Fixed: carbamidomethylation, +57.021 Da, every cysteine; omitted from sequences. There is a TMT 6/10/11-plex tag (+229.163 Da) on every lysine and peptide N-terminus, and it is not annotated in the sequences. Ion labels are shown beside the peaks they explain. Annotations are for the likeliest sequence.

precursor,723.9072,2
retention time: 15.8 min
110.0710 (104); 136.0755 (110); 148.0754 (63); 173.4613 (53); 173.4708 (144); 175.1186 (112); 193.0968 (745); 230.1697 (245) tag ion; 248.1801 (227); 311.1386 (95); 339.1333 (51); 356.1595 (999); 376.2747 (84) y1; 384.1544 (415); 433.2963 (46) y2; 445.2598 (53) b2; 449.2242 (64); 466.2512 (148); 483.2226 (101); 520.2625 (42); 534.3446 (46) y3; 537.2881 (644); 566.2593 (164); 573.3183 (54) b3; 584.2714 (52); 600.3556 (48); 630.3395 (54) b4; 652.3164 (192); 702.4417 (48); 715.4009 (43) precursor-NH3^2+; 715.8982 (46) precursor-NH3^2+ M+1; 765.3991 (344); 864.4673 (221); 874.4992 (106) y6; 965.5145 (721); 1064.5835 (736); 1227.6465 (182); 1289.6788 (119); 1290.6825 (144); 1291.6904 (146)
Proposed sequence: SQQGPWTGK
Estimated probability: 0.90
Modifications: only the fixed ones
Calculated monoisotopic mass: 1445.8033 Da
Matched intensity: 10%
Bonds covered: 6 of 8
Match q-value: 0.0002
Protein match: Alpha/beta hydrolase fold-3 domain-containing protein (CTHT_0050600, G0SD29)
Protein positions: 178-186
Protein's organism: Chaetomium thermophilum
Precursor neutral mass: 1445.800 Da

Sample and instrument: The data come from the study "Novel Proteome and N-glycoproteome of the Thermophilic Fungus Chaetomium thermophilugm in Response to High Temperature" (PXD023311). The sample under study is from Thermochaetoides thermophila. Sample details: strain: CGMCC 3.17990; material: mycelium; medium: CCM medium; time: 3 days growth; temperature: 30, 50 and 55 °C mixed in one TMT set; fraction: 15. Protease: trypsin. The instrument in this experiment was Q Exactive Plus; ions were fragmented by HCD.